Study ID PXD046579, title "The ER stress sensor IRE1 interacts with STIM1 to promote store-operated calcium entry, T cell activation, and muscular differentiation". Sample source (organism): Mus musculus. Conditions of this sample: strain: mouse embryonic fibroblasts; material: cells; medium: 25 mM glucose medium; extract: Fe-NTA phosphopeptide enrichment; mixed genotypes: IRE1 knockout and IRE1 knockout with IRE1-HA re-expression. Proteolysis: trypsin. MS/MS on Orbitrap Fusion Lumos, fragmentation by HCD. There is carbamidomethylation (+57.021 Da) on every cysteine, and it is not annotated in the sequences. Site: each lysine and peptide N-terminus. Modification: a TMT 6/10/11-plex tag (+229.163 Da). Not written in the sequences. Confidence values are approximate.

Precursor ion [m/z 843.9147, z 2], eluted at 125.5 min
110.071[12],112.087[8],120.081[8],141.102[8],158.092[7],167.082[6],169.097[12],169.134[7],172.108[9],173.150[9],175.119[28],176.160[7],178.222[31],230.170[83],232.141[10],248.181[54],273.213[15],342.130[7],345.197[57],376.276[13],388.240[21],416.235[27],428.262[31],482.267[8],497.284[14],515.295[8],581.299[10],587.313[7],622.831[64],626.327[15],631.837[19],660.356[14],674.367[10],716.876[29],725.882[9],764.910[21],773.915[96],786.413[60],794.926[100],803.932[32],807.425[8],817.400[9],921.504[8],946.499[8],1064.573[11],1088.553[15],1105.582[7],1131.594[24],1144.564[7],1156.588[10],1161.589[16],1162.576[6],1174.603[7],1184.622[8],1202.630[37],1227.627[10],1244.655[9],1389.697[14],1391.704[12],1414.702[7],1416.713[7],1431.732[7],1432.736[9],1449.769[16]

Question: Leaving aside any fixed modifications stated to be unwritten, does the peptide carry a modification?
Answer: Yes, record phosphorylation on S8.

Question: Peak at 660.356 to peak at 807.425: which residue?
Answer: Gap 147.069: phenylalanine (F), residue mass 147.068.

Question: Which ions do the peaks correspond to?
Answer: y1 +R (175.119), y2 +G (232.141), y4 +PV (428.262), b1 +D (345.197), b2 +A (416.235), b4 +PF (660.356), b5 +F (807.425), b6++ +R (482.267), y1-NH3 (158.092), y5-H3PO4 (497.284), y6-H3PO4 (626.327), y10-H3PO4++ (587.313), y11-H3PO4 (1244.655), y11-H3PO4++ (622.831), b6-NH3 (946.499), b8-H3PO4 (1161.589), b8-H3PO4++ (581.299), a2 (388.240), p-H3PO4++ (794.926), imm R-NH3 (112.087), imm F (120.081), tag ion (230.170)

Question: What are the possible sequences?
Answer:
#1 DAPFFRES[Phospho]PVGR (99%)